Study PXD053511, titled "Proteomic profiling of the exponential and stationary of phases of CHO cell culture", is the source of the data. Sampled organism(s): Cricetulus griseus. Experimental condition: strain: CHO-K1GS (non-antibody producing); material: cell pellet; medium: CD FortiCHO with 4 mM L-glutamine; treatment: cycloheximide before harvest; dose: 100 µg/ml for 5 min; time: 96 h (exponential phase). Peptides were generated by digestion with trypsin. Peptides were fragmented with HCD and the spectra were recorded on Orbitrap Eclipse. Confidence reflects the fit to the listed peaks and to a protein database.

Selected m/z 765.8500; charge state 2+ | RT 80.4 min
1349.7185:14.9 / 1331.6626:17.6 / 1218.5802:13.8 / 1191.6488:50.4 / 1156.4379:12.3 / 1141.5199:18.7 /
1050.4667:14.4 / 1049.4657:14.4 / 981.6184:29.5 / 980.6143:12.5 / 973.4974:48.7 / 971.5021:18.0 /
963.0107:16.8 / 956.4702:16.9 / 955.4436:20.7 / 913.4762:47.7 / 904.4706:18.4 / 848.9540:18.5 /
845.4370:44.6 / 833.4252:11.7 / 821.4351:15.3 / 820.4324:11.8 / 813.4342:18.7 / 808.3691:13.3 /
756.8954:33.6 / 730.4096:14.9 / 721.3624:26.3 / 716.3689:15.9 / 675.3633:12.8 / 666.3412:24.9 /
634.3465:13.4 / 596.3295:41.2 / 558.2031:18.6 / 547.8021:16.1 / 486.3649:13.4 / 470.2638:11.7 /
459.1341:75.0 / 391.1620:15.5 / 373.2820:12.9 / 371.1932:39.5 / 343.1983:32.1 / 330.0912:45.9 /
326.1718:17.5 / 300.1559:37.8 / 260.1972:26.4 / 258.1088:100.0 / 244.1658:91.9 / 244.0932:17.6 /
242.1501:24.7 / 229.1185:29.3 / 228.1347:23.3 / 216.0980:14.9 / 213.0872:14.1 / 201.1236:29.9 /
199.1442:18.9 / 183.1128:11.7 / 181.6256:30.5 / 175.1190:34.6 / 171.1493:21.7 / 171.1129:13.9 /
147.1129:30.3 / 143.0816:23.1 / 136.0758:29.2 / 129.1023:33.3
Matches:
  C(pyrocam)WEVQDSGQTIPK (75%)
Measured neutral mass: 1529.685 Da
Interpreted peaks: 129.10 (y1-H2O), 147.11 (y1), 244.17 (y2), 330.09 (b2), 343.20 (internal QTI), 459.13 (b3), 558.20 (b4), 730.41 (y7), 845.44 (y8), 956.47 (y9-NH3), 973.50 (y9), 1156.44 (b10-H2O)